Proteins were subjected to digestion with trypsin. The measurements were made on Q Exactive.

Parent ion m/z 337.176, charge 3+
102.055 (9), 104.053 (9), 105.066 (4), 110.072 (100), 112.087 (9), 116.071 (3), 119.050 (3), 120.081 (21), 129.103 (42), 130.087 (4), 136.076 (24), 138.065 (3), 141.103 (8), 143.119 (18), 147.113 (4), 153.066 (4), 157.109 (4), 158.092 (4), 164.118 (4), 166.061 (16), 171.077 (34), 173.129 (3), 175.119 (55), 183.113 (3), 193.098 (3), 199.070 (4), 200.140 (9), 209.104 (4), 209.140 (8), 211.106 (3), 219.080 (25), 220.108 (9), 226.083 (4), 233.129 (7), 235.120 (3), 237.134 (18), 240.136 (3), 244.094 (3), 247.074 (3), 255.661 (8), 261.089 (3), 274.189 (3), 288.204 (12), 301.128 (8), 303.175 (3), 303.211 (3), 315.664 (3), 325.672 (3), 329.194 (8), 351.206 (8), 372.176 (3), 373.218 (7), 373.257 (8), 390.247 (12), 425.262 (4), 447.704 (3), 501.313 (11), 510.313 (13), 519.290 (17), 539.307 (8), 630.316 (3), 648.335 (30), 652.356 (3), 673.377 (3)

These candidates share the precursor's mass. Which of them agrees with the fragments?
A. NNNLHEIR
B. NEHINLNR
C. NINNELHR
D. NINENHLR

The peptide is NINENHLR (D). Per candidate, the matched b and y ions number 2 for A, 2 for B, 2 for C and 4 for D.

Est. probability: 99%
Peak identities:
imm(E)	102.055
imm(H)	110.072
imm(R-NH3)	112.087
y1-H2O	157.109
y1-NH3	158.092
y1	175.119
a2	200.140
b2-NH3	211.106
y2	288.204
y5-H2O^2	325.672
y3	425.262
y4	539.307